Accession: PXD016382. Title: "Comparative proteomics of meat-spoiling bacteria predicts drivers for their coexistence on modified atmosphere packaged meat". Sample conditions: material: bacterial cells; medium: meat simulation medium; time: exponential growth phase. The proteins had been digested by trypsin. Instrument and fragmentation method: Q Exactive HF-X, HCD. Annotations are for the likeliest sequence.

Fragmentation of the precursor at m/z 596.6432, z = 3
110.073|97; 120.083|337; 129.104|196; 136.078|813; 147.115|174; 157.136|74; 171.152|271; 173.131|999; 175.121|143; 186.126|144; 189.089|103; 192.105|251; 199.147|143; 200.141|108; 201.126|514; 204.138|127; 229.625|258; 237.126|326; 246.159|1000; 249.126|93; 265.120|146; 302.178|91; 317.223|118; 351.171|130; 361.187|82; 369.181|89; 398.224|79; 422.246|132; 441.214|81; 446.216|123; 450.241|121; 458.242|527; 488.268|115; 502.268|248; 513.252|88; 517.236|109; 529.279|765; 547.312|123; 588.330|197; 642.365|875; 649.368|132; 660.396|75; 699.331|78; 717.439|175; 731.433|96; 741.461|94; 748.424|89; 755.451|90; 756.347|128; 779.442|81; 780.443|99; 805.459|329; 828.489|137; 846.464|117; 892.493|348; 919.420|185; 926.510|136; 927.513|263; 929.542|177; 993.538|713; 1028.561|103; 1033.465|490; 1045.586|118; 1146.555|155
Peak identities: {"y1 +R": 175.12, "y2 +A": 246.16, "y3 +D": 361.19, "y4 +P": 458.24, "y4^2": 229.63, "y5 +A": 529.28, "y6 +L": 642.37, "y7 +I": 755.45, "b3 +LFH": 398.22, "b4 +D": 513.25, "b5 +W": 699.33, "b7 +GY": 919.42, "b8 +N": 1033.47, "b8^2": 517.24, "b9 +I": 1146.56, "y4-NH3": 441.21, "immonium H": 110.07, "immonium F": 120.08, "immonium Y": 136.08}
Best hit: LFHDWGYNILAPDAR - firm
Chemical formula: C84H118N22O22 | Error: +16.0 ppm | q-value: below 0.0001 | Protein match: Alpha/beta hydrolase (CKN69_12070, A0A5F0MCP8) | Position in protein: 109-123 | Taxon: Carnobacterium divergens
Probable co-eluting peptide: SLTSGVEM(+15.99)LLK, 2+, precursor 597.34. Ions: y1 147.12, b2 201.13, y5 649.37, y7 805.46, y8 892.49, y9 993.54